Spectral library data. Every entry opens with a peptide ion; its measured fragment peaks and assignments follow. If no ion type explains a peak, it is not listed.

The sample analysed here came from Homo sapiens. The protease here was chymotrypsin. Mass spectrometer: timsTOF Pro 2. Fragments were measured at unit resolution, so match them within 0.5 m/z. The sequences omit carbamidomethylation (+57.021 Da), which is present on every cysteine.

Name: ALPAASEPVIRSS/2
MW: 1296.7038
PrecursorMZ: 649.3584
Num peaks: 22
349.21 3 y3+
353.25 2 b4+
424.28 3 b5+
438.23 4 y8++
462.29 1 y4+
511.31 2 b6+
548.32 6 y11-H2O++
557.32 100 y11++
561.36 2 y5+
613.86 2 y12++
658.41 31 y6+
659.41 12 y6+ iso1
787.44 10 y7+
788.44 3 y7+ iso1
874.46 17 y8+
875.47 9 y8+ iso1
945.50 15 y9+
946.50 10 y9+ iso1
1016.53 10 y10+
1017.53 5 y10+ iso1
1113.57 9 y11+
1114.57 6 y11+ iso1
Probability correct: 99%

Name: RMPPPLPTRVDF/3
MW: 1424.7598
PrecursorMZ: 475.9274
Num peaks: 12
241.66 17 b4++
288.18 7 b2+
290.19 30 b5++
367.72 15 y6++
385.22 4 b3+
464.25 1 b4-H2O+
536.31 15 y4+
579.32 5 b5+
692.40 12 b6+
734.40 100 y6+
735.38 5 y6+ iso1
847.47 13 y7+
Probability correct: 99%

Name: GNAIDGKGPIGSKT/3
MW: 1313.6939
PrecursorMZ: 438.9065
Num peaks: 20
226.12 10 b3-NH3+
243.14 5 b3+
335.22 9 y3+
374.23 5 y4-H2O+
392.25 16 y4+
422.78 25 y9++
433.21 9 parent-H2O+++
471.29 5 b5+
480.29 100 y10++
505.32 12 y5+
506.33 5 y5+ iso1
528.33 65 b6+
536.83 38 y11++
572.34 71 y12++
585.37 11 y6-NH3+
602.37 8 y6+
659.39 45 y7+
660.39 17 y7+ iso1
844.49 9 y9+
959.50 12 y10+
Probability correct: 99%

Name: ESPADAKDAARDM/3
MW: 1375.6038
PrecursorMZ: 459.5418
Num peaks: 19
355.19 12 y10+++
387.55 52 y11+++
403.73 9 y7++
421.21 5 y3+
439.24 21 y8++
492.25 22 y4+
493.26 4 y4+ iso1
496.75 30 y9++
532.27 61 y10++
563.28 48 y5+
580.79 100 y11++
624.31 18 y12++
678.30 68 y6+
679.31 23 y6+ iso1
806.40 20 y7+
807.39 7 y7+ iso1
877.42 23 y8+
992.44 9 y9+
1063.47 7 y10+
Probability correct: 99%